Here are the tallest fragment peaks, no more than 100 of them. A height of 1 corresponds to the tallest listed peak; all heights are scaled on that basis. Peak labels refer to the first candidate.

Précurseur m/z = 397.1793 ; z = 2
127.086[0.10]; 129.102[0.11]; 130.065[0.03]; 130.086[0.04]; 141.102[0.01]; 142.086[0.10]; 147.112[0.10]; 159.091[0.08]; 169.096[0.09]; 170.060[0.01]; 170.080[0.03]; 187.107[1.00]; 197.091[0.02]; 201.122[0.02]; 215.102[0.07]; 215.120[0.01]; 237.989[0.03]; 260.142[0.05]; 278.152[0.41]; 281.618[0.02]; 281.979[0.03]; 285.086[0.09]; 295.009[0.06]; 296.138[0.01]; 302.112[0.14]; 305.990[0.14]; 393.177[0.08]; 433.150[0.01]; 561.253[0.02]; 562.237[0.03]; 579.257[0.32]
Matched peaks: 147.11 -> y1 +K | 278.15 -> y2 +M | 393.18 -> y3 +D | 579.26 -> y4 +W | 215.10 -> b2 +DV | 129.10 -> y1-H2O | 130.09 -> y1-NH3 | 260.14 -> y2-H2O | 281.62 -> y4-NH3^2+ | 197.09 -> b2-H2O | 187.11 -> a2 | 302.11 -> int. WD | 433.15 -> int. WDM | 159.09 -> W immonium
Leading candidate: DVWDMK
Probability: 0.95
Calculated monoisotopic mass: 792.3476 Da
Precursor mass error: -4.5 ppm
Explained intensity: 75%
Bonds covered: 4 of 5
From protein: WD repeat-containing protein 35 (WDR35, Q9P2L0)
Protein positions: 595-600
Protein's organism: Homo sapiens

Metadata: Biological source: Homo sapiens. Enzymatic digestion was performed using trypsin. Precursor fragmentation: HCD.